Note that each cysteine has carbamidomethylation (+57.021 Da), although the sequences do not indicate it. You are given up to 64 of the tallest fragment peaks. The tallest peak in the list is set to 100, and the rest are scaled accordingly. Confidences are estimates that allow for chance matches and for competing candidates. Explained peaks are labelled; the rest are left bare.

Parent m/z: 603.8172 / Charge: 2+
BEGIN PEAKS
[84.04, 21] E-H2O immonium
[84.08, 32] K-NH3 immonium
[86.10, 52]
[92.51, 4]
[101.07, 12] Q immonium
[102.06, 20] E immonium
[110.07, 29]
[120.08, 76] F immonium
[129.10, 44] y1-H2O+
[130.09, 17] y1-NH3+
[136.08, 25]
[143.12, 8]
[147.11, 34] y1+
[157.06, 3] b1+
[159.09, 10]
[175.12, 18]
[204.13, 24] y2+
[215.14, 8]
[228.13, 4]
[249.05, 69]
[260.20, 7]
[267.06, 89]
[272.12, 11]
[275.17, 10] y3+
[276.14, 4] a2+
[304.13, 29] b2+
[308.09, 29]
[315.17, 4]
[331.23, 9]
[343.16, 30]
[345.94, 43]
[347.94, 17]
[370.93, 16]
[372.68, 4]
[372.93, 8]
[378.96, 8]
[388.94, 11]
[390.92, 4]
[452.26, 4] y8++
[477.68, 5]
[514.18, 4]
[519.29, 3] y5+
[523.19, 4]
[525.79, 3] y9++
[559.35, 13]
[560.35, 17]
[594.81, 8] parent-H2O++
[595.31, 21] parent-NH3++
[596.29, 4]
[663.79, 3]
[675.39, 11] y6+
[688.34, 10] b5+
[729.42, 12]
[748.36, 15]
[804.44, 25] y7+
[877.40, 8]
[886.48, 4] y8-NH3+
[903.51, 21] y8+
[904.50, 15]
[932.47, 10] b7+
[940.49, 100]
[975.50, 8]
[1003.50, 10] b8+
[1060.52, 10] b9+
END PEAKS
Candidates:
- (+27.99)-QFVERPFAGK [85%]
- something else [15%]
Precursor mass error: +0.4 ppm; Residues whose order the peaks leave open: P6-F7

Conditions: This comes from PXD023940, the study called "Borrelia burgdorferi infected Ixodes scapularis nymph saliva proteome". The sample: organism: Ixodes scapularis; material: saliva. Proteins were subjected to digestion with trypsin. Instrument = Q Exactive.